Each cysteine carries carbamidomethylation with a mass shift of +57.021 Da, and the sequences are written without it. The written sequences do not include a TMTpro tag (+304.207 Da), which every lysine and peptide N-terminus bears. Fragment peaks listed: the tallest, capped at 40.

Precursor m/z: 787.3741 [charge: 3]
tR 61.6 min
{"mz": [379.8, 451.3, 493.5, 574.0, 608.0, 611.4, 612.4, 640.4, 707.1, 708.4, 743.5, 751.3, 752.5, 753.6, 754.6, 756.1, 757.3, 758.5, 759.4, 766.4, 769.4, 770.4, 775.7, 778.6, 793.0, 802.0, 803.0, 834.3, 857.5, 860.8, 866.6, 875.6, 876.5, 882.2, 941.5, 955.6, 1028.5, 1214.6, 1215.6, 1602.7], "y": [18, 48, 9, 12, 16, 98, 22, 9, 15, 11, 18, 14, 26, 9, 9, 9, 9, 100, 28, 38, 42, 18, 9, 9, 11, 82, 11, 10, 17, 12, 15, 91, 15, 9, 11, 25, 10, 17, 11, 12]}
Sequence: TSFEDGSGECEVFCK
Match confidence: confident, 99%
Next best: none in contention
Modified residues: only the fixed ones | Elemental formula: C88[13C]14H156N20[15N]4O35S2 | Monoisotopic mass: 2359.0957 Da | Error: +2.0 ppm | Explained intensity: 79% | Backbone bonds with an ion: 9 of 14 | Source protein: Heat shock 70 kDa protein 4L (HSPA4L, O95757) | Location: 408-422 | Protein's organism: Homo sapiens
Fragment assignments: y1 (451.3), y2 (611.4), y3 (758.5), y3++ (379.8), y4 (857.5), y6++ (574.0), y12++ (860.8), b3 (640.4), b4 (769.4), b6 (941.5), b7 (1028.5), b9 (1214.6), b9++ (608.0), b11++ (752.5), b12 (1602.7), b12++ (802.0), b13++ (875.6), b14++ (955.6), b4-H2O (751.3), b11-H2O++ (743.5), b12-H2O++ (793.0), b13-H2O++ or b5-H2O (866.6), y3 iso1 (759.4), b4 iso1 (770.4), b9 iso1 (1215.6)

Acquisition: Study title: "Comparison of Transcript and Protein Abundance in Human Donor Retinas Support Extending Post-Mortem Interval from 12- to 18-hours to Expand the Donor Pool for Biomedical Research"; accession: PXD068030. The sample originates from Homo sapiens. The sample: material: retina (macular punch inferior to fovea); mixed in multiplex: post-mortem interval 12 h and 18 h, 7 donors; fraction: high pH fraction 21% acetonitrile. The proteins underwent trypsin digestion. Acquisition: CID on Orbitrap Eclipse. Fragment tolerance: 0.5 m/z.